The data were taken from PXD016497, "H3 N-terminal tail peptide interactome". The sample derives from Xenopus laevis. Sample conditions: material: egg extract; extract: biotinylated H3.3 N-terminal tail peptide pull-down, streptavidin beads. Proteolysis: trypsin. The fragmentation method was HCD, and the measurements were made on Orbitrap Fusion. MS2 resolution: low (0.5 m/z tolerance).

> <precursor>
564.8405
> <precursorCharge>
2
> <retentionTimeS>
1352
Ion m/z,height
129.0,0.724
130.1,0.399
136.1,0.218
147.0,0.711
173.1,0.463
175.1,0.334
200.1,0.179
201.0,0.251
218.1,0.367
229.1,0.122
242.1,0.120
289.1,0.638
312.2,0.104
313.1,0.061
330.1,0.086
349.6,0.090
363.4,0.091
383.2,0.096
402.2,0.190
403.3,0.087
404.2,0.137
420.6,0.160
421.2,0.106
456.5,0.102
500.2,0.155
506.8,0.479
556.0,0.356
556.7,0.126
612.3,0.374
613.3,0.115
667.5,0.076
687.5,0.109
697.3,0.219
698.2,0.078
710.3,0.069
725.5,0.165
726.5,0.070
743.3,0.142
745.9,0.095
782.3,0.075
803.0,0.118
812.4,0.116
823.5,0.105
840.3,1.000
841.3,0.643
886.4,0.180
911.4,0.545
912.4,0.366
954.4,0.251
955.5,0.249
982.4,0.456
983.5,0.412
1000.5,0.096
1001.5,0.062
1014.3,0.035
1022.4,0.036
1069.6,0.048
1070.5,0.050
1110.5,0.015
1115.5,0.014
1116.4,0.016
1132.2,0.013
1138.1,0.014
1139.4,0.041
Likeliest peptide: RLLTQLDAAK
Est. probability: 99%
Elemental formula: C49H89N15O15
Precursor error: +0.2 ppm
Backbone bonds with an ion: 6 of 9
Precursor neutral mass: 1127.666 Da
Residues the ladder does not order: R1-L3, T4-Q5
Fragment assignments: 147.0 = y1, 218.1 = y2, 289.1 = y3, 404.2 = y4, 383.2 = b3, 612.3 = b5, 725.5 = b6, 363.4 = b6²⁺, 840.3 = b7, 911.4 = b8, 982.4 = b9, 200.1 = y2-H2O, 201.0 = y2-NH3, 500.2 = y5-NH3, 823.5 = b7-NH3, 129.0 = a1, 242.1 = a2, 456.5 = b8²⁺ or a4, 954.4 = y9-H2O or a9, 556.0 = precursor-H2O²⁺, 613.3 = b5 iso1, 726.5 = b6 iso1, 841.3 = b7 iso1, 912.4 = b8 iso1